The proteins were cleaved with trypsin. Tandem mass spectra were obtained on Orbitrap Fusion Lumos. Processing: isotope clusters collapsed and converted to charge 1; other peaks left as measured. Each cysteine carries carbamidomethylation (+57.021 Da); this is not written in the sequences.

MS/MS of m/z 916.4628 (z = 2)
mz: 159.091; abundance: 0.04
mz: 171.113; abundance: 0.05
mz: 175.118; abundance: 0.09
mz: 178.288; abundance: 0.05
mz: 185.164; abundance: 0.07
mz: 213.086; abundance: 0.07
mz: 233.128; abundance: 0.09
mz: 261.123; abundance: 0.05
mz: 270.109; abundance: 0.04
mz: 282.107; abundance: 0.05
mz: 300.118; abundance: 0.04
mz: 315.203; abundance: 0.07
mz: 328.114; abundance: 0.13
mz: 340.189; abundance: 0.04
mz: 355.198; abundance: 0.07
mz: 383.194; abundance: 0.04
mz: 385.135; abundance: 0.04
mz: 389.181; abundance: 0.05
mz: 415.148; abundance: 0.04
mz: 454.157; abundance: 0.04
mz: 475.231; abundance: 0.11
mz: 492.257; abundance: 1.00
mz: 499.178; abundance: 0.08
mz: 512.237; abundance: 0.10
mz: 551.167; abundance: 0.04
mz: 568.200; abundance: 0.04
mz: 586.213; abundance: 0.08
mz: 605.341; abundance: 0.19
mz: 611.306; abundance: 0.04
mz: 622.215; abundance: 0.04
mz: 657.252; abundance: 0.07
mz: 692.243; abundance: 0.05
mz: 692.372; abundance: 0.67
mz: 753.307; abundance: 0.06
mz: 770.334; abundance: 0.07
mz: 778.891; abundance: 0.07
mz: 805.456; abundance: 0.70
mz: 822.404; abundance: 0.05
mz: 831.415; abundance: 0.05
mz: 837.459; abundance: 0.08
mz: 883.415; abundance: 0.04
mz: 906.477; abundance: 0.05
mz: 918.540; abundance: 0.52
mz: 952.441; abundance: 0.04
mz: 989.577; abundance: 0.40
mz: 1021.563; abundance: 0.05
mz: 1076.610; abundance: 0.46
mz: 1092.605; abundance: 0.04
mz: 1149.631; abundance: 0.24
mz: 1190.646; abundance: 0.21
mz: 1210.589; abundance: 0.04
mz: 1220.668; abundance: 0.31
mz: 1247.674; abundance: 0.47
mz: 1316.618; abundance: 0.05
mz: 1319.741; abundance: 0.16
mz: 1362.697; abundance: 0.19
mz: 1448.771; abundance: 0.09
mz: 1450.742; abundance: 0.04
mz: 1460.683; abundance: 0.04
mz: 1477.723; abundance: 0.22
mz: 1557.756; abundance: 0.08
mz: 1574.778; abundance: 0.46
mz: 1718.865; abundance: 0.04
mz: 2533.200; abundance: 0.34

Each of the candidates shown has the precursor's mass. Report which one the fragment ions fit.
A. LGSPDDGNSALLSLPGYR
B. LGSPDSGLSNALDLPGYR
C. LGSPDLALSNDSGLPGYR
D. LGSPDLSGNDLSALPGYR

Pick A, LGSPDDGNSALLSLPGYR.

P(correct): 99%
What each peak is: {"492.257": "y4", "805.456": "y7", "692.372": "y6", "918.540": "y8", "1247.674": "y12", "1076.610": "y10", "1574.778": "y15", "989.577": "y9", "1477.723": "y14", "1190.646": "y11", "605.341": "y5", "1362.697": "y13", "328.114": "PDD internal", "475.231": "y4-NH3", "175.118": "y1", "499.178": "PDDGN internal", "1557.756": "y15-NH3", "586.213": "PDDGNS internal", "778.891": "y15-H2O(2+)", "213.086": "PD internal", "355.198": "b4", "171.113": "b2", "282.107": "SPD-H2O internal", "831.415": "y16(2+)", "822.404": "y16-H2O(2+)", "300.118": "SPD internal", "385.135": "PDDG internal", "415.148": "SPDD internal"}